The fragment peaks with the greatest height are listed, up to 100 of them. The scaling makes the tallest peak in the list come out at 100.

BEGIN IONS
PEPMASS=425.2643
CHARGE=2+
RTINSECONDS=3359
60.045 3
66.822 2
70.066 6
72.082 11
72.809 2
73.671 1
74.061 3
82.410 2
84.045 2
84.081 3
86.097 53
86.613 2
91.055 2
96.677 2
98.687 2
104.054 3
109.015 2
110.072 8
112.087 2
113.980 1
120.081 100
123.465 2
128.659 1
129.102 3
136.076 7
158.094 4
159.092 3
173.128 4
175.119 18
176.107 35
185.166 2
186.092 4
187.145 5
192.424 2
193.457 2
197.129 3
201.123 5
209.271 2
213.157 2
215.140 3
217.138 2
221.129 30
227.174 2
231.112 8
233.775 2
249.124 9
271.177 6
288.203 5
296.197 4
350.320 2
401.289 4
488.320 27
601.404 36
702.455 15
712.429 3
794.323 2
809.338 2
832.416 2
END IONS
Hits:
1) TFLSILR 0.98
PTMs: none; Precursor mass error: +2.4 ppm; Residues whose order the peaks leave open: T1-F2
Annotation:
60.05 imm(S)
74.06 a1
86.10 imm(L/I)
112.09 imm(R-NH3)
120.08 imm(F)
158.09 y1-NH3
173.13 internal-LS-CO
175.12 y1
201.12 internal-LS
221.13 a2
227.17 internal-IL
231.11 b2-H2O
249.12 b2
271.18 y2-NH3
288.20 y2
401.29 y3
488.32 y4
601.40 y5

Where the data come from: Protease for the digest: trypsin. Fragmentation type: HCD.